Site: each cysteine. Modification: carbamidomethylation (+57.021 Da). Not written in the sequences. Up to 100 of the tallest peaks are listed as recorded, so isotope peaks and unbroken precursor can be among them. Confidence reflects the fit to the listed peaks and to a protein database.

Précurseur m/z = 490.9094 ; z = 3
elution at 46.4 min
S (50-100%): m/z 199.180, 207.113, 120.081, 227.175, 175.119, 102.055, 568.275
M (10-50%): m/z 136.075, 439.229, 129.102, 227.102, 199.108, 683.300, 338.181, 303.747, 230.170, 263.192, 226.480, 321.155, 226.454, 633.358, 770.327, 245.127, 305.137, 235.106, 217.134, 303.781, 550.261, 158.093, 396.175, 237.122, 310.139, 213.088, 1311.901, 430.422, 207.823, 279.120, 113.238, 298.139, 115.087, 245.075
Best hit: IIFPETSDETYR [confident, 99%]
Modified residues: none
Chemical formula: C66H99N15O23
Calculated mass: 1469.7038 Da
Error: +1.7 ppm
Intensity explained: 58%
Precursor neutral mass: 1469.706 Da
Order not shown by the fragments: F3-T6
Assigned peaks:
y1: 175.12
y2: 338.18
y3: 439.23
y4: 568.28
y5: 683.30
y6: 770.33
b2: 227.18
y1-NH3: 158.09
y2-NH3: 321.16
y4-H2O: 550.26
a2: 199.18
PE-CO internal: 199.11
FP-CO internal: 217.13
PE internal: 227.10
DE internal: 245.08
FP internal: 245.13
immonium E: 102.06
immonium F: 120.08
immonium Y: 136.08

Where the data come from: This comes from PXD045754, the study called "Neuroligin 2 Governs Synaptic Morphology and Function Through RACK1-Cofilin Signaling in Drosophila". The sample was taken from Drosophila melanogaster. Sample details: extract: affinity pull-down. Proteolytic enzyme: trypsin. Instrument = Q Exactive; fragmentation = HCD.